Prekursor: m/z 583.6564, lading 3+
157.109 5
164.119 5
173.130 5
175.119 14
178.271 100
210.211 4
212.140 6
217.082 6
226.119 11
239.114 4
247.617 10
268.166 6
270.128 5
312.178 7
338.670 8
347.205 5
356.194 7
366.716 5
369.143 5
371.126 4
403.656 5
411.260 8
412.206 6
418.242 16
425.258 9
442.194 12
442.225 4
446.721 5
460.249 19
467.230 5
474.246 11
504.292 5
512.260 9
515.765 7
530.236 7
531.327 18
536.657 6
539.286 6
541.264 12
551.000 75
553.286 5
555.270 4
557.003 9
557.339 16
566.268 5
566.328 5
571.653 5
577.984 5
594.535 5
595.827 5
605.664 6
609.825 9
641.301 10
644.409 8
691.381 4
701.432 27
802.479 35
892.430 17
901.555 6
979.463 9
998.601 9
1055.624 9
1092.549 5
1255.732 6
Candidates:
- RRTLS(+79.97)GPVTGLLATAR: 0.50
- RRT(+79.97)LSGPVTGLLATAR: 0.45
Measured neutral mass: 1747.947 Da
Identified fragments for the first candidate: 175.119 y1, 347.205 y3, 418.242 y4, 531.327 y5, 644.409 y6, 701.432 y7, 802.479 y8, 901.555 y9, 998.601 y10, 1055.624 y11, 157.109 b2 2+, 474.246 b8 2+, 553.286 b10 2+, 609.825 b11 2+, 338.670 b5-H2O 2+, 425.258 b8-H3PO4 2+, 515.765 b9-H2O 2+, 504.292 b10-H3PO4 2+, 551.000 precursor-H3PO4 3+, 577.984 precursor-NH3 3+

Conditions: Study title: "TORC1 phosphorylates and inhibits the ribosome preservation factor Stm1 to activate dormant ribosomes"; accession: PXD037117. The study covers Saccharomyces cerevisiae and Homo sapiens. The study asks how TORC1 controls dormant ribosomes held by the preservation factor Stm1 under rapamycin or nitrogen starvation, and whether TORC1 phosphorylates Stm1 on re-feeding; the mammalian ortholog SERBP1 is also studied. Measurements were performed with Orbitrap Fusion Lumos as the instrument.